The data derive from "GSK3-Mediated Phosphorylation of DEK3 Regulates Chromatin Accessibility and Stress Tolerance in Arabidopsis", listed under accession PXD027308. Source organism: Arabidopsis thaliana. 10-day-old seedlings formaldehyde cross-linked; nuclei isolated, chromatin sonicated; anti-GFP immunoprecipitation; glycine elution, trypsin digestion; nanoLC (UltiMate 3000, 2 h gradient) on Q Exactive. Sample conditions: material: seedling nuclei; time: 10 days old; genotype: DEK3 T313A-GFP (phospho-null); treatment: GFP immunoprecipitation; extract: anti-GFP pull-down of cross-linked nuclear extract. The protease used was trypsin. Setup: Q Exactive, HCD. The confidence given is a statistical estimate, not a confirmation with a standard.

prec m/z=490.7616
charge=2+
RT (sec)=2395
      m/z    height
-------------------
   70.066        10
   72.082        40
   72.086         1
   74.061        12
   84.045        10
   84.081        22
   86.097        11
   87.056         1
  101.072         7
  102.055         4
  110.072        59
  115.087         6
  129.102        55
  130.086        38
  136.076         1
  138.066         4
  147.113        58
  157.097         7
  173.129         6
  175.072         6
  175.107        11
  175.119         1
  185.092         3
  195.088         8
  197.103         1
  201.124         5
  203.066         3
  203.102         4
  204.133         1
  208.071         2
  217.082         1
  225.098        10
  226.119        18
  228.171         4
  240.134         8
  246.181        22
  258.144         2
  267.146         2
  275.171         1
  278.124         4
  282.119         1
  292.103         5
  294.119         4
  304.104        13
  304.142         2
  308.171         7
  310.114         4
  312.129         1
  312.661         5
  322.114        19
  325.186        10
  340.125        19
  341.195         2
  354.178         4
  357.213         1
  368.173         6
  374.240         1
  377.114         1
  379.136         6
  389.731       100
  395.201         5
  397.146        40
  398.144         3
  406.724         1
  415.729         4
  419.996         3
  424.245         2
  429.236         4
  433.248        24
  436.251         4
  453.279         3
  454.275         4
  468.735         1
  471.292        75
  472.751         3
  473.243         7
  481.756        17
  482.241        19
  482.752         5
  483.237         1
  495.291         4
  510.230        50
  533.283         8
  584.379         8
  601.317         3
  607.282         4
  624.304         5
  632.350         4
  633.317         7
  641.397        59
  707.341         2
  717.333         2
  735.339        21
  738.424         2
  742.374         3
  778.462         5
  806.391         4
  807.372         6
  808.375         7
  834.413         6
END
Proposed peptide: DSHGIPQVK
Estimated probability: 99%
Elemental formula: C42H69N13O14
Explained intensity: 79%
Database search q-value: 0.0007
Measured neutral mass: 979.509 Da
Order taken from the database: none
Matched peaks:
mz,ion
147.113,y1 +K
246.181,y2 +V
374.240,y3 +Q
471.292,y4 +P
584.379,y5 +I
641.397,y6 +G
778.462,y7 +H
389.731,y7 2+
433.248,y8 2+ +S
203.066,b2 +DS
340.125,b3 +H
397.146,b4 +G
510.230,b5 +I
607.282,b6 +P
304.142,b6 2+
735.339,b7 +Q
368.173,b7 2+
834.413,b8 +V
129.102,y1-H2O
130.086,y1-NH3
228.171,y2-H2O
357.213,y3-NH3
453.279,y4-H2O
424.245,y8-H2O 2+
322.114,b3-H2O
379.136,b4-H2O
717.333,b7-H2O
175.072,a2
312.129,a3
707.341,a7
481.756,precursor-H2O 2+
195.088,int. HG
197.103,int. SH-CO
225.098,int. SH
226.119,int. PQ
282.119,int. SHG
308.171,int. HGI
325.186,int. PQV
395.201,int. SHGI
70.066,immonium P
72.082,immonium V
84.045,immonium Q-NH3
84.081,immonium K-NH3
86.097,immonium L/I
101.072,immonium Q
110.072,immonium H